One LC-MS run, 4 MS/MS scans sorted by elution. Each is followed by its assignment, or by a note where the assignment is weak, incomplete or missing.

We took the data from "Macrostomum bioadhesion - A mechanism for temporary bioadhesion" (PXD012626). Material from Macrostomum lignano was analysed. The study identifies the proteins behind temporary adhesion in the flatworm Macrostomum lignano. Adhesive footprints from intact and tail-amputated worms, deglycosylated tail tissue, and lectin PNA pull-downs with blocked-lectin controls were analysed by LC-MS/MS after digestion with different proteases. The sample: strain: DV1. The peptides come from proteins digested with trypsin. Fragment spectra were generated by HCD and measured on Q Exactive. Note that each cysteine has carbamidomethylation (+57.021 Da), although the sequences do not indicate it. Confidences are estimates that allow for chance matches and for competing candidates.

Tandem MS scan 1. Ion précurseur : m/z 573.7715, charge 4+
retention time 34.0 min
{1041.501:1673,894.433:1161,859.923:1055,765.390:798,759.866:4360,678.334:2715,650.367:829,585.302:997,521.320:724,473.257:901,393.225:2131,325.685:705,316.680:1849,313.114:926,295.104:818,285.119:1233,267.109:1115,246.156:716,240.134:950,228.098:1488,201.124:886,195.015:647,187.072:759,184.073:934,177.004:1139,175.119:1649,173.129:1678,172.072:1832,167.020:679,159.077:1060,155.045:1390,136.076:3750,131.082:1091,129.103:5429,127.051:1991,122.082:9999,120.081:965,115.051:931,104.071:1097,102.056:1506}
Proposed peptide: GNGTGGESIYGEKFEDEKFAR via the M+1 peak
Reliability: confident
Backbone bonds with an ion: 13 of 20; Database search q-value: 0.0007; Precursor neutral mass: 2291.057 Da (M+1 peak); Residues the ladder does not order: G1-N2, G3-E7, S8-I9, G11-E12
Annotation:
102.056  E immonium
115.051  internal GG
120.081  F immonium
131.082  internal GT-CO
136.076  Y immonium
155.045  b2-NH3
159.077  internal GT
172.072  b2
173.129  internal SI-CO
175.119  y1
187.072  internal GE
201.124  internal SI
246.156  y2
313.114  b4-NH3
316.680  y5-H2O++
325.685  y5++
393.225  y3
521.320  y4
585.302  y9++
650.367  y5
678.334  y11++
759.866  y12++
765.390  y6
859.923  y14++
894.433  y7
1041.501  y8

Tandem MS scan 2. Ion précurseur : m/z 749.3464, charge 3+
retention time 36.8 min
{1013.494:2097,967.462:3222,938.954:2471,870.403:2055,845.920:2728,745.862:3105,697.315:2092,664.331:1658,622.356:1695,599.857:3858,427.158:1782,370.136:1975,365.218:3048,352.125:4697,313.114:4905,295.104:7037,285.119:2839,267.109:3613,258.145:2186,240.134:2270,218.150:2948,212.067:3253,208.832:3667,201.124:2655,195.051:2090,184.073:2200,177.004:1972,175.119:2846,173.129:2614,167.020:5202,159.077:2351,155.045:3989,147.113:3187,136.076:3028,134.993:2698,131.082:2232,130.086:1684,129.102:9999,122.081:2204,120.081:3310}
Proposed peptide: GN[Ammonia-loss]GTGGESIYGEKFEDEKFAK
Reliability: leaning
Precursor neutral mass: 2245.017 Da
Annotation:
120.081  F immonium
129.102  y1-H2O
130.086  y1-NH3
131.082  internal GT-CO
136.076  Y immonium
147.113  y1
155.045  b2
159.077  internal GT
184.073  a3
201.124  y2-NH3
212.067  b3
218.150  y2
240.134  internal EK-H2O
258.145  internal EK
285.119  a4
295.104  b4-H2O
313.114  b4
352.125  b5-H2O
365.218  y3
370.136  b5
427.158  b6
622.356  y5
664.331  y11++
745.862  y12++
845.920  y14++
938.954  y16++
967.462  y17++
1013.494  y8

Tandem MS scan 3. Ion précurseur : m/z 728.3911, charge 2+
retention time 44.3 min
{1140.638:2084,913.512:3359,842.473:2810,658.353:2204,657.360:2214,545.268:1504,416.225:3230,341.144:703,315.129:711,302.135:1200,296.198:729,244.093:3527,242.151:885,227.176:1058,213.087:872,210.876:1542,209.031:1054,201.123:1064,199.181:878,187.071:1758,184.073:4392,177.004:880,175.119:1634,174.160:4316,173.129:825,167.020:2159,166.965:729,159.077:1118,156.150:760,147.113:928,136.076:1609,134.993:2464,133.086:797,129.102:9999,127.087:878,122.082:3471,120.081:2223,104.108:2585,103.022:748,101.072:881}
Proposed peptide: DAGAGGLALAIEGPSR via the M+1 peak
Reliability: fairly confident
Backbone bonds with an ion: 9 of 15; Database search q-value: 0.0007; Precursor neutral mass: 1454.768 Da (M+1 peak); Residues the ladder does not order: D1-A2, G5-L7, L9-A10, G13-S15
Annotation:
159.077  a2
175.119  y1
187.071  b2
242.151  internal GLA
244.093  b3
315.129  b4
416.225  y4
545.268  y5
658.353  y6
842.473  y8
913.512  y9
1140.638  y12

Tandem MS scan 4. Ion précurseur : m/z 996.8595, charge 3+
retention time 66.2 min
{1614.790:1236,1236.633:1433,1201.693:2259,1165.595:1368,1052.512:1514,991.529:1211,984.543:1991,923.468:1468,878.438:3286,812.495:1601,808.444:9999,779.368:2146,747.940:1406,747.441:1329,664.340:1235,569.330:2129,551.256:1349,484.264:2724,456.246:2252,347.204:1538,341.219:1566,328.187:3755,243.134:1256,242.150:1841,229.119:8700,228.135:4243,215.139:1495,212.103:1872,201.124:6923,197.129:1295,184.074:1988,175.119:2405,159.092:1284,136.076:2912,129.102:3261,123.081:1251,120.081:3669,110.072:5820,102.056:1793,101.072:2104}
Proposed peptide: DLVQLLYETALLSSGFALEDPQVHATR via the M+2 peak
Reliability: confident
Backbone bonds with an ion: 13 of 26; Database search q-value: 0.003; Precursor neutral mass: 2987.557 Da (M+2 peak); Residues the ladder does not order: D1-L2, L6-L12, S13-F16, P21-V23, A25-T26
Annotation:
101.072  Q immonium
102.056  E immonium
110.072  H immonium
120.081  F immonium
136.076  Y immonium
175.119  y1
201.124  a2
215.139  internal LE-CO
228.135  internal VQ
229.119  b2
242.150  internal QL
243.134  internal LE
328.187  b3
341.219  internal LVQ
347.204  y3
456.246  b4
484.264  y4
569.330  b5
808.444  y7
923.468  y8
1052.512  y9
1165.595  y10
1236.633  y11
1614.790  y15